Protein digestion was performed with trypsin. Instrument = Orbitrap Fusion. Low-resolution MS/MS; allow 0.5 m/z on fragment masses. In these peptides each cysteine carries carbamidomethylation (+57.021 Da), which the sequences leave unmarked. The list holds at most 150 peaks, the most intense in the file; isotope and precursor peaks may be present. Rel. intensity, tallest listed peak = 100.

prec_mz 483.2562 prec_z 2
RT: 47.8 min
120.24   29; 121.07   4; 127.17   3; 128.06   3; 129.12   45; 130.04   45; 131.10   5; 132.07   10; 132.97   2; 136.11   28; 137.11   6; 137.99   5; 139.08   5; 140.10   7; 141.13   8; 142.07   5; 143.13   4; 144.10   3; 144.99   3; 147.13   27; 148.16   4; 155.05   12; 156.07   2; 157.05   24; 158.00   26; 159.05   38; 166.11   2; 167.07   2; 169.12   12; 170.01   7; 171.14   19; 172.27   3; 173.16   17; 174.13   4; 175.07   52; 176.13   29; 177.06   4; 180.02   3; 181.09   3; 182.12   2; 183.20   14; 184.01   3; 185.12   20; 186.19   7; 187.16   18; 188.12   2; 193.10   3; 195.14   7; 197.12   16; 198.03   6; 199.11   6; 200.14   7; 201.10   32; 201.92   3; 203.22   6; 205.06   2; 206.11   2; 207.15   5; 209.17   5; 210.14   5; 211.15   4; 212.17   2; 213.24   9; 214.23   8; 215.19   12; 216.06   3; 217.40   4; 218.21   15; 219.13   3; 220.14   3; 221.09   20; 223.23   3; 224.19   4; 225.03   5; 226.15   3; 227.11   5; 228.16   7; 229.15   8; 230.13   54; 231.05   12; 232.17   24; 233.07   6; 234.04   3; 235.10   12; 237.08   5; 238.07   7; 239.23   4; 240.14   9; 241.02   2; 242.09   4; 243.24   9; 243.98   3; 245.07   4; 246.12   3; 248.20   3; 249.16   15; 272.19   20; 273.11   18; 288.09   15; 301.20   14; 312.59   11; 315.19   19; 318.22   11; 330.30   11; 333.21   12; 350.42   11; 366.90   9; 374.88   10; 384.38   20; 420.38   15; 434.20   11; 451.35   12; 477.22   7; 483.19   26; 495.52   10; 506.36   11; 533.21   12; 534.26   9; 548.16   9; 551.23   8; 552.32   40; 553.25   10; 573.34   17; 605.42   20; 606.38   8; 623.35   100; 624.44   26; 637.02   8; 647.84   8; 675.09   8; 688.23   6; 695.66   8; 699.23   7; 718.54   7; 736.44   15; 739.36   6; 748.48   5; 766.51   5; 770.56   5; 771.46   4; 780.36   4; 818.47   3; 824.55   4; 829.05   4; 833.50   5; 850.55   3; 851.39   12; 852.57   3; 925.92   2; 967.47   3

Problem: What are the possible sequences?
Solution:
* GGDIATYLR: 0.99

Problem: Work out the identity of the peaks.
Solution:
136.11  immonium Y
157.05  y1-H2O+
175.07  y1+
230.13  b3+
288.09  y2+
434.20  y3-NH3+
451.35  y3+
552.32  y4+
553.25  y4+ M+1
623.35  y5+
624.44  y5+ M+1
736.44  y6+
833.50  y7-H2O+
851.39  y7+
852.57  y7+ M+1

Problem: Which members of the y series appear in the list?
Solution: y1, y2, y3, y4, y5, y6 and y7.

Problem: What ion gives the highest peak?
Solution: m/z 623.35, ion y5+, the last 5 residues (ATYLR), charge 1+.

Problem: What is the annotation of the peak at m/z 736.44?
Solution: m/z 736.44: y6+, the last 6 residues (IATYLR), charge 1+.